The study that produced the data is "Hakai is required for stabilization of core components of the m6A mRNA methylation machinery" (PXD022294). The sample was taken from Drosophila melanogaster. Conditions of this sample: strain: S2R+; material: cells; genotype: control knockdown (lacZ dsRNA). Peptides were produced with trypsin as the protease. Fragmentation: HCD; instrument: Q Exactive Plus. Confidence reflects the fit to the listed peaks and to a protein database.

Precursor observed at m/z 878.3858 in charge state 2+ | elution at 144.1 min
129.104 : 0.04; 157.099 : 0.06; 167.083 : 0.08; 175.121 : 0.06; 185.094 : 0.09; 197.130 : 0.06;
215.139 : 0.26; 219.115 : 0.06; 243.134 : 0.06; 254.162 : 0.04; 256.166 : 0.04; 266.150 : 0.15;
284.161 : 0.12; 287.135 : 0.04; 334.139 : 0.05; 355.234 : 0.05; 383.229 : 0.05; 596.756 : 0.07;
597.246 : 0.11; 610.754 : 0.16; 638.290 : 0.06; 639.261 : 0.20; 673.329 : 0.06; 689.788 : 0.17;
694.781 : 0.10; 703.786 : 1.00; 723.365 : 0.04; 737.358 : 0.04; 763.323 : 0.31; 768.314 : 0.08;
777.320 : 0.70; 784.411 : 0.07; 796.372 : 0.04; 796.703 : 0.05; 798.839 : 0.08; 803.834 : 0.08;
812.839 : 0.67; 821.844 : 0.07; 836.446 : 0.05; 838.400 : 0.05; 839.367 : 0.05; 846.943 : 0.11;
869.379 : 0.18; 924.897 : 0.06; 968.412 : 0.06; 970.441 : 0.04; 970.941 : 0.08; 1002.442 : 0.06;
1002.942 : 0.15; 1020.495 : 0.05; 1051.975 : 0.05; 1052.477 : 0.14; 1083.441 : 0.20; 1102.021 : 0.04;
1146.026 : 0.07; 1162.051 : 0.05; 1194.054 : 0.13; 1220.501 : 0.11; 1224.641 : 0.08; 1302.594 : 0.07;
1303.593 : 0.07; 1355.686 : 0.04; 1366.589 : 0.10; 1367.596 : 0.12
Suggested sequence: RPC(+125.05)DLEEDHGEFAI, 0.99
Formula: C75H110N20O27S; Calculated mass: 1754.7570 Da; Mass error: +0.0 ppm; Bond coverage: 10 of 13; From protein: procollagen-proline 4-dioxygenase (PH4alphaEFB, Q9VA69); Residues: 537-550; Species: Drosophila melanogaster; Precursor neutral mass: 1754.757 Da; Order taken from the database: R1-P2, C3-D4, L5-E6
Interpreted peaks: b11 2+ 703.786, b12 2+ 777.320, b13 2+ 812.839, int LE-CO 215.139, b8 1083.441, b10 2+ 639.261, precursor-H2O 2+ 869.379, b9 2+ 610.754, b4 597.246, b9 1220.501, b11-H2O 2+ 694.781, b12-H2O 2+ 768.314, b13-H2O 2+ 803.834, int LE 243.134, y6 673.329, int FA 219.115, b7 968.412, int GEF 334.139, b6 839.367, b2 254.162